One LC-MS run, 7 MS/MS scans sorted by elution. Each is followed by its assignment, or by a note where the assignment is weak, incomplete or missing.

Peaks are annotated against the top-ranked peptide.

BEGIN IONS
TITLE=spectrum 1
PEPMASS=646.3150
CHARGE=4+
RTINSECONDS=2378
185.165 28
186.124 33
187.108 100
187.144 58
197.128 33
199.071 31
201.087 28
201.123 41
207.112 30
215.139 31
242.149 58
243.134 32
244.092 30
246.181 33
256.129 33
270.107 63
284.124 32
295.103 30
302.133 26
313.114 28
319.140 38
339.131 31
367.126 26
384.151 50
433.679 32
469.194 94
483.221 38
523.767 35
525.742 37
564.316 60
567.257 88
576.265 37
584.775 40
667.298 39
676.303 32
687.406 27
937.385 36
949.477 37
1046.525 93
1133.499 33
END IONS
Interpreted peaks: 1046.525: y10; 564.316: y5; 667.298: b11-H2O 2+; 949.477: y9; 523.767: y10 2+; 246.181: y2; 676.303: b11 2+
Candidates: {"FVEMHHEALQEALPGDNVGFNVK as its M+1 isotope": 0.30, "FVEMHHEALQ(deam)EALPGDNVGFNVK": 0.25}
Measured neutral mass: 2581.231 Da (M+1 peak)

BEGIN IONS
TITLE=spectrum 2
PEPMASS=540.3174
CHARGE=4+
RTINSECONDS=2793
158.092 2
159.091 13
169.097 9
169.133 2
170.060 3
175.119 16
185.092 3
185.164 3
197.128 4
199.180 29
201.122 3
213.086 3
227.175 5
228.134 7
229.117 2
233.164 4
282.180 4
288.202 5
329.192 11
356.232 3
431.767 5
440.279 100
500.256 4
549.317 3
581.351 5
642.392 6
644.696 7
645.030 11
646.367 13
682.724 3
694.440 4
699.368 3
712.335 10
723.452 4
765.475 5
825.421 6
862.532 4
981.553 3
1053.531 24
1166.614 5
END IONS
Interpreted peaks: 440.279: y8 2+; 199.180: a2; 175.119: y1; 645.030: y18 3+ 13C; 329.192: y3; 169.097: int PA; 644.696: y18 3+; 431.767: y8-NH3 2+; 581.351: y5-NH3; 227.175: b2; 765.475: y7-NH3; 694.440: y6-NH3; 282.180: int PAL; 862.532: y8-NH3; 213.086: int PD; 201.122: int DI-CO; 185.092: int PD-CO; 356.232: y6 2+; 158.092: y1-NH3; 229.117: int DI
Candidates: {"IIGATNRPDIIDPALLRPGR": 0.90}
PTMs: none; Chemical formula: C95H164N30O27; Measured neutral mass: 2157.240 Da; Cleavage: one end was not made by the enzyme

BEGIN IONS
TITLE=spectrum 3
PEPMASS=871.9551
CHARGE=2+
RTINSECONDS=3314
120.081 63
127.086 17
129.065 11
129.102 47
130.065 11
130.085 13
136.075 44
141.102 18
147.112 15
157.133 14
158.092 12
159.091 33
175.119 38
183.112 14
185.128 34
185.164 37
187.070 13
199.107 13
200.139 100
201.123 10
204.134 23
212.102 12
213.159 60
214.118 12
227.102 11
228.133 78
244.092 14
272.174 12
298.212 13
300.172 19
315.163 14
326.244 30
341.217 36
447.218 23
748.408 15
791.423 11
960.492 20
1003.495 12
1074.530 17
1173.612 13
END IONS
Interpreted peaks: 200.139: a2; 228.133: b2; 175.119: y1; 341.217: b3; 159.091: W immonium; 1003.495: y8; 158.092: y1-NH3; 791.423: y6
Candidates: {"NILWVNPDC(cam)GLK(cam)TR": 0.35}
Measured neutral mass: 1741.896 Da

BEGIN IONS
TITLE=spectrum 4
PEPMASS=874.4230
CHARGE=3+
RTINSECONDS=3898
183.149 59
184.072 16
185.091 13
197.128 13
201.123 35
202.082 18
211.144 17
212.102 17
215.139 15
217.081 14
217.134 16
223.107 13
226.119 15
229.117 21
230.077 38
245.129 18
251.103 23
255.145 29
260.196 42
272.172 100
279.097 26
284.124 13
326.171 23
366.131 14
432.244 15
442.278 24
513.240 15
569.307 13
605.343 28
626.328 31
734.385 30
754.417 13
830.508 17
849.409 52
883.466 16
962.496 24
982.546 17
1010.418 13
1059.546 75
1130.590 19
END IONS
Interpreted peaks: 272.172: y2; 1059.546: y9; 183.149: int PI-CO; 849.409: y7; 201.123: int ID-CO; 626.328: b7-H2O; 734.385: y6; 255.145: y2-NH3; 605.343: y5; 279.097: int YD; 442.278: y4; 962.496: y8; 251.103: int SY; 326.171: int PID; 229.117: int ID; 1130.590: y10; 245.129: int PF; 212.102: b3-H2O; 211.144: int PI; 217.134: int PF-CO; 215.139: int IT; 513.240: b6-H2O; 366.131: int SYD; 284.124: int DAP; 197.128: int IT-H2O; 223.107: int SY-CO
Candidates: {"TAGGPFITTSYDYDAPIDEYGLPR as its M+2 isotope": 0.90}
PTMs: none; Chemical formula: C119H171N27O40; Measured neutral mass: 2620.247 Da (M+2 peak)

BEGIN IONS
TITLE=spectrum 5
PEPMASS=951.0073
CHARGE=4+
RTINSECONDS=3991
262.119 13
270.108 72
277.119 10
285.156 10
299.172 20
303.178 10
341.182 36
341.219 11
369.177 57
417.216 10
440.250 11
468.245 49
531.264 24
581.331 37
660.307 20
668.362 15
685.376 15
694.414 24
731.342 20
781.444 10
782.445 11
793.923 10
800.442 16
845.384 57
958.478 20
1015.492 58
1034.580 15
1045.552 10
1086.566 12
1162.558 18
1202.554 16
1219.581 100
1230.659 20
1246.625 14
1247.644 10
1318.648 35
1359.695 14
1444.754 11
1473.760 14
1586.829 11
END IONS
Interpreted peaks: none
Candidates: no peptide assigned
Measured neutral mass: 3800.000 Da

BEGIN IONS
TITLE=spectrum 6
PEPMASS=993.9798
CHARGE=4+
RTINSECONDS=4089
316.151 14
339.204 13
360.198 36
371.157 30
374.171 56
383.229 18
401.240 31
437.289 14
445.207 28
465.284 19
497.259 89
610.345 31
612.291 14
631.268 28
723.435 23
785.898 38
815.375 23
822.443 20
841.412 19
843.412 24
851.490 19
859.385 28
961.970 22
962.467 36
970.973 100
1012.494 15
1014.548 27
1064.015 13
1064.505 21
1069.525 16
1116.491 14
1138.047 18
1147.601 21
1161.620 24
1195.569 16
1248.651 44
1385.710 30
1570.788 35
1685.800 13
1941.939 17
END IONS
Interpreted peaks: 970.973: y17 2+; 497.259: y4; 374.171: int PFE; 1248.651: y10; 785.898: y13 2+; 962.467: y17-NH3 2+; 360.198: y3; 1570.788: y13; 610.345: y5; 1385.710: y11; 371.157: int DGTP; 445.207: int PFEA; 1014.548: y8; 843.412: y14 2+; 1161.620: y9; 961.970: y17-H2O 2+; 822.443: b9-H2O; 851.490: y7; 316.151: int SID; 339.204: b4-H2O; 1064.015: y19 2+
Candidates: {"GVSIDGTPLPFEAGEIDFGEPGTN(deam)GQHSFYQLIHQGR as its M+1 isotope": 0.90}
PTMs: deamidation on N24; Chemical formula: C177H259N47O58; Measured neutral mass: 3971.890 Da (M+1 peak)

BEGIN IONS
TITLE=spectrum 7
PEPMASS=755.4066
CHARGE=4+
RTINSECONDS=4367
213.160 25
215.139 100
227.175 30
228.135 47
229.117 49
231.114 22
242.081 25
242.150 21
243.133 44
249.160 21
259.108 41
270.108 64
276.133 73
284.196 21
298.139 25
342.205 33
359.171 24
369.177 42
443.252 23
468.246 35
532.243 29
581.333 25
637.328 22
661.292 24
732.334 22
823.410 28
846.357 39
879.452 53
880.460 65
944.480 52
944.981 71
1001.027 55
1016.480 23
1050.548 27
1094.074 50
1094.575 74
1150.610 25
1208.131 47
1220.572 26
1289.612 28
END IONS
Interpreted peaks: 1094.575: y19 2+ 13C; 276.133: b2; 944.981: y16 2+ 13C; 880.460: y7 13C; 1001.027: y17 2+; 879.452: y7; 944.480: y16 2+; 1094.074: y19 2+; 1208.131: y21 2+; 259.108: b2-NH3; 1289.612: y11; 823.410: y14 2+; 1050.548: y18 2+; 1150.610: y20 2+; 359.171: b3-H2O; 443.252: int TLID; 637.328: y5
Candidates: {"FQTLIDLSVIEILSRHASDELYLGER as its M+1 isotope": 0.85}
PTMs: none; Chemical formula: C135H217N35O43; Measured neutral mass: 3017.597 Da (M+1 peak)

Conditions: Digestion was done with trypsin. How were the ions fragmented? By HCD.